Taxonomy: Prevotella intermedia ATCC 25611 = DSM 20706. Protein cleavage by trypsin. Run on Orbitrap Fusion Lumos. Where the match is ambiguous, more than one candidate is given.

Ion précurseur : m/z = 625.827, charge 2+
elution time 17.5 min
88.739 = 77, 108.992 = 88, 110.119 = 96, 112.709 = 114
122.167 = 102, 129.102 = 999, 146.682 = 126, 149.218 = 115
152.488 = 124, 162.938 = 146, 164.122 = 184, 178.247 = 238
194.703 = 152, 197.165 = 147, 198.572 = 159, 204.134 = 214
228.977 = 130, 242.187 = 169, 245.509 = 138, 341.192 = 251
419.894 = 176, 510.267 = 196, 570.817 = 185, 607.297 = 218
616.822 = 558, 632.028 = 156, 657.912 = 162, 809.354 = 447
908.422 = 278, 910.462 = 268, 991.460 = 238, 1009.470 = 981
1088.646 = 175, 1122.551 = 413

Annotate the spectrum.
- y(2), 204.134
- y(3), 341.192
- y(5), 607.297
- y(7), 809.354
- y(8), 908.422
- y(9), 1009.470
- y(10), 1122.551
- b(2), 242.187
- b(8), 910.462
- y(1)-H2O, 129.102
- y(9)-H2O, 991.460
- prec-H2O++, 616.822

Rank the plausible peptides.
KLTVSDEHHGK
ID confidence: 99%

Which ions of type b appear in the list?
b2 and b8.

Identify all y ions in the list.
y2, y3, y5, y7, y8, y9 and y10.

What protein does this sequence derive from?
Large ribosomal subunit protein bL34 (rpmH, A0A0H5B4E0), residues 41 to 51.